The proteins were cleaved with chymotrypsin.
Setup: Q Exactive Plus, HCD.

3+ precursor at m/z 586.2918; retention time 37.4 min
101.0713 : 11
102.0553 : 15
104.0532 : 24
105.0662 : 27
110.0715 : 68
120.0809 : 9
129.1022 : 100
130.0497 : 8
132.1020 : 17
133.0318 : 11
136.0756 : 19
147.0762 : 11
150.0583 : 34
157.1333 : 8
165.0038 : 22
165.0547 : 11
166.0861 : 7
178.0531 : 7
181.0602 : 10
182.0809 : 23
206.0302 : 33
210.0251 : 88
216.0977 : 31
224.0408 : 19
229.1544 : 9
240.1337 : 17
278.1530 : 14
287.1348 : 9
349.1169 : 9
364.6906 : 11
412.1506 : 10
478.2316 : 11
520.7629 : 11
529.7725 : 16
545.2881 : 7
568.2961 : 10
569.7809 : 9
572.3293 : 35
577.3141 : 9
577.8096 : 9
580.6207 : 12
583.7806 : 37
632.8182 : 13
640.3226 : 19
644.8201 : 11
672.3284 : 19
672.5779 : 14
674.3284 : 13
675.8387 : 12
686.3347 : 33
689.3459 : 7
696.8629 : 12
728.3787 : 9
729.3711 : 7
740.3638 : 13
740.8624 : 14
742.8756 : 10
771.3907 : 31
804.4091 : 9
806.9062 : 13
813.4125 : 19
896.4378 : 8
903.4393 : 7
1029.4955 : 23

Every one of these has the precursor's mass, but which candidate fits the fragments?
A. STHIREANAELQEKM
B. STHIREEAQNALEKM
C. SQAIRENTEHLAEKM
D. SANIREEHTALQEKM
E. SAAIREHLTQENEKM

Option C: SQAIRENTEHLAEKM.

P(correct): 99%
Ions assigned:
* 101.0713 = immonium Q
* 102.0553 = immonium E
* 104.0532 = immonium M
* 110.0715 = immonium H
* 150.0583 = y1
* 216.0977 = b2
* 278.1530 = y2
* 287.1348 = b3
* 364.6906 = y6++
* 478.2316 = y4
* 580.6207 = precursor-NH3+++
* 583.7806 = b10++
* 640.3226 = b11++
* 675.8387 = b12++
* 728.3787 = y6
* 740.3638 = b13++
* 740.8624 = b13++ 13C
* 771.3907 = y13++
* 804.4091 = b14++
* 1029.4955 = b9